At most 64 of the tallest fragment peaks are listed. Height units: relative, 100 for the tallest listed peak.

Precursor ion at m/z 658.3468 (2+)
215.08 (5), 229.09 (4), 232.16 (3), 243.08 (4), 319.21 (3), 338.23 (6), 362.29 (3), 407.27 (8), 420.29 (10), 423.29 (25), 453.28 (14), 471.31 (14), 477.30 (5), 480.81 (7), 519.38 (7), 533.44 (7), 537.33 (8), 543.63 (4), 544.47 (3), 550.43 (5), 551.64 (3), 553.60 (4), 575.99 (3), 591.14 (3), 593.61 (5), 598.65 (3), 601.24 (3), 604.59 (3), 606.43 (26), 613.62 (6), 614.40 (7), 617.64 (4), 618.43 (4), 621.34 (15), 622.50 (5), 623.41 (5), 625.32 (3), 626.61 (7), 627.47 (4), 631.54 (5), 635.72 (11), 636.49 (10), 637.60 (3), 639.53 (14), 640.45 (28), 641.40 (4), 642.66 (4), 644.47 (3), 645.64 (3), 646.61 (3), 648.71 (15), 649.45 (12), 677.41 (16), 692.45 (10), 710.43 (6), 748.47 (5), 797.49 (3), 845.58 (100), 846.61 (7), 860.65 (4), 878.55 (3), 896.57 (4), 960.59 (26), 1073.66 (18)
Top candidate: Q[Deamidated]ILDPAASVTGSR (99%)
Chemical formula: C55H94N16O21
Calculated monoisotopic mass: 1314.6779 Da
Share of listed intensity explained: 64%
From protein: Proliferation marker protein Ki-67 (MKI67, P46013)
Location: 2531-2543
Order taken from the database: Q1-I2, G11-R13
Peak identities: y3 = 319.21; b3-H2O = 338.23; y4 = 420.29; y9(2+) = 423.29; b4-H2O = 453.28; b4 = 471.31; y10(2+) = 480.81; y5 = 519.38; y11(2+) = 537.33; b5-H2O = 550.43; y6 = 606.43; b6-H2O = 621.34; b6 = 639.53; precursor-H2O(2+) = 649.45; y7 = 677.41; b7-H2O = 692.45; b7 = 710.43; y8 = 748.47; b8 = 797.49; y9 = 845.58; y9 isotope = 846.61; b9-H2O = 878.55; b9 = 896.57; y10 = 960.59; y11 = 1073.66

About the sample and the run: Sample species: Homo sapiens. The sample: strain: HEK293T; material: cells; treatment: bait: MALAT1-targeting guide RNA; method: CARPID proximity labelling, LC-MS/MS. Protease: trypsin. Expect fragment mass errors of up to 0.5 m/z.